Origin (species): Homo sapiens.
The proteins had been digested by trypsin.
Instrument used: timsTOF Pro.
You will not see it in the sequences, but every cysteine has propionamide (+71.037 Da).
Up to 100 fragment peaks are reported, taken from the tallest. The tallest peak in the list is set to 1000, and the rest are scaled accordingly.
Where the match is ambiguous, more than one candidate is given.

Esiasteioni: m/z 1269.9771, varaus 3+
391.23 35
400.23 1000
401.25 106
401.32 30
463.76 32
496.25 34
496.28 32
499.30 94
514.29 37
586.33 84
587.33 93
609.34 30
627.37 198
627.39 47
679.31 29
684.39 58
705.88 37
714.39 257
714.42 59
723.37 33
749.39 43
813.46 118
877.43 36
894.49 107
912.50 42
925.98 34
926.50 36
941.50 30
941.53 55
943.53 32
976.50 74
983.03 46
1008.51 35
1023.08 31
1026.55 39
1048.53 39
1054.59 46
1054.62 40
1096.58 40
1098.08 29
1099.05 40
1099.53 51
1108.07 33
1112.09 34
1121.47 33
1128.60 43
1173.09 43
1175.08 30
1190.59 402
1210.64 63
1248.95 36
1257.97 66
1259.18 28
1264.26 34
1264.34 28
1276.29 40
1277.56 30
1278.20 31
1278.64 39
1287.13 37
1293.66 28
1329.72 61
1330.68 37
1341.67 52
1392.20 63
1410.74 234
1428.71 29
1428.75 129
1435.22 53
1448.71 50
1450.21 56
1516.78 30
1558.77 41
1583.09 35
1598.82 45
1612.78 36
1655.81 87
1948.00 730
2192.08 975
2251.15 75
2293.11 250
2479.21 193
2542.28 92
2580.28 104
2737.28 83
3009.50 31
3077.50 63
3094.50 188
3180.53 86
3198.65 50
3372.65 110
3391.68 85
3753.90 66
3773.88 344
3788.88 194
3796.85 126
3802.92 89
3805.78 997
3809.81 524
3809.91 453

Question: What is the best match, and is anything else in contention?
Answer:
1. EALSIIGDINTTTVSTPM[Oxidation]PPPVDDSWLQVQSVPAGR, 0.99

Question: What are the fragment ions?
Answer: 391.23 -> internal-PPPV, 400.23 -> y4, 496.28 -> b5-H2O, 499.30 -> y5, 514.29 -> b5, 586.33 -> y6, 627.37 -> b6, 684.39 -> b7, 714.39 -> y7, 813.46 -> y8, 877.43 -> y16^2, 894.49 -> b9-H2O, 912.50 -> b9, 925.98 -> y17^2, 941.53 -> y9, 1026.55 -> b10, 1054.59 -> y10, 1190.59 -> y22^2, 1210.64 -> b12-H2O, 1329.72 -> b13, 1410.74 -> b14-H2O, 1428.75 -> b14, 1448.71 -> y27^2, 1598.82 -> b16-H2O, 1948.00 -> y18, 2192.08 -> y20, 2251.15 -> b22, 2293.11 -> y21, 2479.21 -> y23, 2580.28 -> y24, 2737.28 -> b26-NH3, 3009.50 -> y28, 3077.50 -> b29-NH3, 3094.50 -> b29, 3391.68 -> b32-NH3